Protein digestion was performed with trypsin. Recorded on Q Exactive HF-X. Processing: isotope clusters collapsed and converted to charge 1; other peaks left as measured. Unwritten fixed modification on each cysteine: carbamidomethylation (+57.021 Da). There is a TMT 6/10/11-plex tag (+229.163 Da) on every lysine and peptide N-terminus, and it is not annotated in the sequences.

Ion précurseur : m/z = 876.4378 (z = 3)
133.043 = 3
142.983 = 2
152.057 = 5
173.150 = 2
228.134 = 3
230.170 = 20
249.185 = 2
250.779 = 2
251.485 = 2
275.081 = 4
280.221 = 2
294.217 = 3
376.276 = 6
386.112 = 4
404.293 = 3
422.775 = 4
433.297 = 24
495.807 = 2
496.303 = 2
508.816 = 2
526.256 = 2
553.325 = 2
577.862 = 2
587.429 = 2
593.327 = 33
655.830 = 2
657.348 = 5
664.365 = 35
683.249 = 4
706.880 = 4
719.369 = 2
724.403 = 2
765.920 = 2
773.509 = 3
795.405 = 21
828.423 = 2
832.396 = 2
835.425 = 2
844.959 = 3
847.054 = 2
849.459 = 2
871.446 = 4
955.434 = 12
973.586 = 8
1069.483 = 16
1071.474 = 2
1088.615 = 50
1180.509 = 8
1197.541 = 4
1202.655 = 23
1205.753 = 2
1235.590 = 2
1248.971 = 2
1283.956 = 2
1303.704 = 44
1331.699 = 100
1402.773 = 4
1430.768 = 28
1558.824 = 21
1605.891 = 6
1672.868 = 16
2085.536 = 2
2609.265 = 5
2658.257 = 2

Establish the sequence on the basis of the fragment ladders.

For the precursor at m/z 876.4378 in charge state 3+, the neutral mass is 2626.292 Da.

y series (read from the C-terminus; start 19.018, water plus a proton):
y1 376.276: +357.258 = K(+229.16)
y2 433.297: +57.021 = G
y3 593.327: +160.030 = C(+57.02)
y4 664.365: +71.038 = A
y5 795.405: +131.040 = M
y6 955.434: +160.029 = C(+57.02)
y7 1069.483: +114.049 = N
y8 1197.541: +128.058 = Q
Difference between MH+ and the last y ion: 1429.76 = an unread stretch

b ladder as read from the N-terminus, with a proton (1.007) as the base:
b1 587.429: +586.422 = K(+229.16) with the terminal +229.16
b2 773.509: +186.080 = W
b4 973.586: +200.077 = a gap that may be A + E (this step gives no order)
b5 1088.615: +115.029 = D
b6 1202.655: +114.040 = N
b7 1331.699: +129.044 = E
b8 1430.768: +99.069 = V
b9 1558.824: +128.056 = Q
b10 1672.868: +114.044 = N

That gives KW<gap 200.077>DNEVQNCMACGK; these steps do not settle the rest.

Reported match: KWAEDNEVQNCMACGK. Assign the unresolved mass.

200.077: AE, 200.080 by calculation
The peptide's calculated mass is 2626.291 Da.

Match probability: 0.99
Assignments:
ion	m/z
immonium C(cam)	133.043
VQ internal	228.134
intact tag	230.170
NC internal	275.081
b1++	294.217
y1	376.276
b3++	422.775
y2	433.297
b1	587.429
y3	593.327
b7-H2O++	657.348
y4	664.365
b8-H2O++	706.880
b2	773.509
y5	795.405
b10-NH3++	828.423
y6	955.434
b4	973.586
y7	1069.483
b5	1088.615
y8-NH3	1180.509
y8	1197.541
b6	1202.655
a7	1303.704
b7	1331.699
a8	1402.773
b8	1430.768
b9	1558.824
b10	1672.868